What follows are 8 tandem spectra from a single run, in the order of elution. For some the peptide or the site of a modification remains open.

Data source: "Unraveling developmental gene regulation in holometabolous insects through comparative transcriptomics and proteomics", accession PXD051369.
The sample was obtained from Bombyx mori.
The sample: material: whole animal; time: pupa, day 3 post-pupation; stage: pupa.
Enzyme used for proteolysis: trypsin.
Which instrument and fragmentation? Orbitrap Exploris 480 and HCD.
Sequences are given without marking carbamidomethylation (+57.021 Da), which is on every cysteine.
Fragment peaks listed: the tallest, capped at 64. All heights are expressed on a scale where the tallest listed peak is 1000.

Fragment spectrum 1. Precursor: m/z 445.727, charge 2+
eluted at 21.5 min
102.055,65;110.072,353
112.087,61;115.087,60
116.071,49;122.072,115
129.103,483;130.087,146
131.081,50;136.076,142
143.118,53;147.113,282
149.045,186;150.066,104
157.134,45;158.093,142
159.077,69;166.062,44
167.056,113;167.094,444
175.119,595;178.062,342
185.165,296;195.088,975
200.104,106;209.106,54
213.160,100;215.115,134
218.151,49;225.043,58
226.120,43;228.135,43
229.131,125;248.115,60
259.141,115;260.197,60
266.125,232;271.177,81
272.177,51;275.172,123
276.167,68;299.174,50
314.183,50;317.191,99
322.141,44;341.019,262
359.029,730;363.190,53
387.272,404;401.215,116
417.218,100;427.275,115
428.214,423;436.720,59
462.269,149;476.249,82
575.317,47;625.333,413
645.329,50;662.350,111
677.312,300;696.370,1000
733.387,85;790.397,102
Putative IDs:
* GHAYSVTR | fairly high
Ion assignments:
y6: 696.37
b2: 195.09
y1: 175.12
a2: 167.09
y5: 625.33
H immonium: 110.07
b3: 266.13
y4: 462.27
y1-NH3: 158.09
Y immonium: 136.08
y2-NH3: 259.14
y7++: 417.22
y2: 276.17
R-NH3 immonium: 112.09
b3-H2O: 248.12
p-H2O++: 436.72
int HA: 209.11
int AYS: 322.14

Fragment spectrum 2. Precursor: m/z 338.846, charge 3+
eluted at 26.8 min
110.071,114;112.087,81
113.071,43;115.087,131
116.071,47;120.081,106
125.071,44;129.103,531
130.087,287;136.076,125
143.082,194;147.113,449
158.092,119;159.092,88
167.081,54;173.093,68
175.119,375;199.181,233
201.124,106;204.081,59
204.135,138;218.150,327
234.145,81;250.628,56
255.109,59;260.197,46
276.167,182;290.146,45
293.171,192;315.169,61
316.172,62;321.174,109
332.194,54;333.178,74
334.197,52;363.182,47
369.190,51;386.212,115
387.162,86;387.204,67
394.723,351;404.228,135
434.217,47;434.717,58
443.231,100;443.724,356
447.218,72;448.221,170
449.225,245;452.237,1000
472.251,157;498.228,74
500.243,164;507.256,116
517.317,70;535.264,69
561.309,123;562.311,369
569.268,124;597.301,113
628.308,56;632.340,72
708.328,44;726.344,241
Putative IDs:
* AERPDIDAK | fairly high
Ion assignments:
y1-H2O: 129.10
y1: 147.11
y2: 218.15
y1-NH3: 130.09
y8++: 472.25
b5: 569.27
y2-NH3: 201.12
R-NH3 immonium: 112.09
y3: 333.18
a2: 173.09
y3-H2O: 315.17
b8++: 434.72

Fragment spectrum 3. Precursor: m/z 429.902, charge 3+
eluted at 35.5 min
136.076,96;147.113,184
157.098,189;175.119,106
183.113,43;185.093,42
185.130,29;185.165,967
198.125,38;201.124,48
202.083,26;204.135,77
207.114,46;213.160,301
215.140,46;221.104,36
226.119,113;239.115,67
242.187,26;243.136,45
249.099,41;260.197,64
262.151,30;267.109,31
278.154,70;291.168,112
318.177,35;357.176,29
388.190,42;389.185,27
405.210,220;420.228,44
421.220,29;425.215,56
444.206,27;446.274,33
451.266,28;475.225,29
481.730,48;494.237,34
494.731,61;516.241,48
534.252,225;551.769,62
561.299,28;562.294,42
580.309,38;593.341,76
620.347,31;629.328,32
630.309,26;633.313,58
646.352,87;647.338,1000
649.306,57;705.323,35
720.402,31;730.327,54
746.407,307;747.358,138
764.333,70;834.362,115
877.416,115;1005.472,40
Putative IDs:
* LVLKEETGNER | medium
Ion assignments:
a2: 185.17
b2: 213.16
y7: 834.36
y1: 175.12
y8++: 481.73
y6: 705.32
y4: 475.23
Apparently also in the isolation window: SPPQIDSHYSR, charge 3, m/z 429.54; its peaks: b2 185.09, y2 262.15, y3 425.22, y5 649.31, y6 764.33, y7 877.42, y8 1005.47

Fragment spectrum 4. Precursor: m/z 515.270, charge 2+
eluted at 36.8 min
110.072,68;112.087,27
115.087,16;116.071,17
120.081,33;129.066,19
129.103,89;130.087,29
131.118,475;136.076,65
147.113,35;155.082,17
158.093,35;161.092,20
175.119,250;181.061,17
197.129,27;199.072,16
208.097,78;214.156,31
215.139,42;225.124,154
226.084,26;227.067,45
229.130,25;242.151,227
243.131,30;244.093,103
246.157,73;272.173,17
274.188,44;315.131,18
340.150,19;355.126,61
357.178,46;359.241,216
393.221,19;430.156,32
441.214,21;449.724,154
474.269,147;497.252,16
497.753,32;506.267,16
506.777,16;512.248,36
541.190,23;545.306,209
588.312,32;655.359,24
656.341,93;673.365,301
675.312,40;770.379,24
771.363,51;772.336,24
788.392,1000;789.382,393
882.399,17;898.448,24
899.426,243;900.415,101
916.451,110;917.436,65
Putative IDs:
* LQDQADLAR | high
Ion assignments:
y7: 788.39
y6: 673.37
y1: 175.12
y8-NH3: 899.43
b2: 242.15
y3: 359.24
y5: 545.31
y8-H2O++: 449.72
b2-NH3: 225.12
y4: 474.27
y8: 916.45
int QD: 244.09
y6-NH3: 656.34
y2: 246.16
y7-NH3: 771.36
b3: 357.18
y1-NH3: 158.09
int DQAD: 430.16
a2: 214.16
R-NH3 immonium: 112.09
y2-NH3: 229.13
y6-H2O: 655.36
y7-H2O: 770.38
y8-H2O: 898.45
b3-NH3: 340.15
int DQA: 315.13
p-H2O++: 506.27

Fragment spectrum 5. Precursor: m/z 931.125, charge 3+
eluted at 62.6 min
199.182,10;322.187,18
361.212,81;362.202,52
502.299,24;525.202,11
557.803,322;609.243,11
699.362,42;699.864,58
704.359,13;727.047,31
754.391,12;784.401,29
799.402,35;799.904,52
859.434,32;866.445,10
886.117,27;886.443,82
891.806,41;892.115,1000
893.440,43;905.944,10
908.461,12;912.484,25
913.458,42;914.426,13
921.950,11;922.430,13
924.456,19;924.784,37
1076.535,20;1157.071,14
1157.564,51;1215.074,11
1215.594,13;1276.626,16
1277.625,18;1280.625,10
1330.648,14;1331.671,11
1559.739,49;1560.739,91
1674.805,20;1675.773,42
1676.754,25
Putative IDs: not identified

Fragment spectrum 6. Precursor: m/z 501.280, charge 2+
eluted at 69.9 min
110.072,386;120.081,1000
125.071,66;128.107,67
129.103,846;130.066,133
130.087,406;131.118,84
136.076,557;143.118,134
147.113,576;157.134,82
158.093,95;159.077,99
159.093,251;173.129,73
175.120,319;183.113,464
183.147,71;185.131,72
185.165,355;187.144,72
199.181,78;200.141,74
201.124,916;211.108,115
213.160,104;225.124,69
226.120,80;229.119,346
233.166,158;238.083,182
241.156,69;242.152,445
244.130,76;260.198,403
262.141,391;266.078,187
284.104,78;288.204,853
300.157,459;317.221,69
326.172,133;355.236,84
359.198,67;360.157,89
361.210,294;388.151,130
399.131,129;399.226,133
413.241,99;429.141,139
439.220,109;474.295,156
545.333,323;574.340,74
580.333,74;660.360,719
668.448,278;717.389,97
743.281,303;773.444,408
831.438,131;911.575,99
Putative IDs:
* EVIDALVDK | high
Ion assignments:
a2: 201.12
y1-H2O: 129.10
y6: 660.36
y1: 147.11
int IDA: 300.16
y7: 773.44
y1-NH3: 130.09
y2: 262.14
b2: 229.12
y5: 545.33
y3: 361.21
y4: 474.30
int VIDA: 399.23
b2-H2O: 211.11
b4-H2O: 439.22
int IDAL: 413.24
y2-H2O: 244.13

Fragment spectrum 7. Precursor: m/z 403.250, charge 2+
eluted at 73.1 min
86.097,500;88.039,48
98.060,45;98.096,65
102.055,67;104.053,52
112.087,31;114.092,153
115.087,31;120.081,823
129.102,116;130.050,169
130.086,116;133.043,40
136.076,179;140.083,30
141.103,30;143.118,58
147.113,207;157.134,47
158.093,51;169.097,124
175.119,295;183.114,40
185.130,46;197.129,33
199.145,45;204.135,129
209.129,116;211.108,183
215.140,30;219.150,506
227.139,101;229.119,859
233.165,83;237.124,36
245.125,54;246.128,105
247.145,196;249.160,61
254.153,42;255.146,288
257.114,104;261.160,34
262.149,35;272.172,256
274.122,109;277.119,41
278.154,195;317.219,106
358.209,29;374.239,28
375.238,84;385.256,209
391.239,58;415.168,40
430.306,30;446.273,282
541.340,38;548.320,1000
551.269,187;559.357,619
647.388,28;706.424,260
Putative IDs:
* VFLALSR | fairly high
Ion assignments:
F immonium: 120.08
y5: 559.36
a2: 219.15
L/I immonium: 86.10
y1: 175.12
y4: 446.27
y6: 706.42
b2: 247.15
y3: 375.24
y2-NH3: 245.13
y1-NH3: 158.09
y5-H2O: 541.34
y2: 262.15
R-NH3 immonium: 112.09
y3-NH3: 358.21

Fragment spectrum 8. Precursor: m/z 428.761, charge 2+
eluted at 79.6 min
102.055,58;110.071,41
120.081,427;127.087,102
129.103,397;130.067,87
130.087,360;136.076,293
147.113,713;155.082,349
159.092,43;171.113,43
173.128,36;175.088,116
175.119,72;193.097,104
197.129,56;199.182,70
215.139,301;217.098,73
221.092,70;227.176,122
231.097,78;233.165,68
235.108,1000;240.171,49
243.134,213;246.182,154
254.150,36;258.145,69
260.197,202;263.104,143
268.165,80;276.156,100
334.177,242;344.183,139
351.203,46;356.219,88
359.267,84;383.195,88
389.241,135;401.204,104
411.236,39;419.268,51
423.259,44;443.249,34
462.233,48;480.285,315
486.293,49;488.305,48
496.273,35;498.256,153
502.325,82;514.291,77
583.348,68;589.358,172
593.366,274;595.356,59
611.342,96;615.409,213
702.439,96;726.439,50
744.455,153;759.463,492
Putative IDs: no reliable match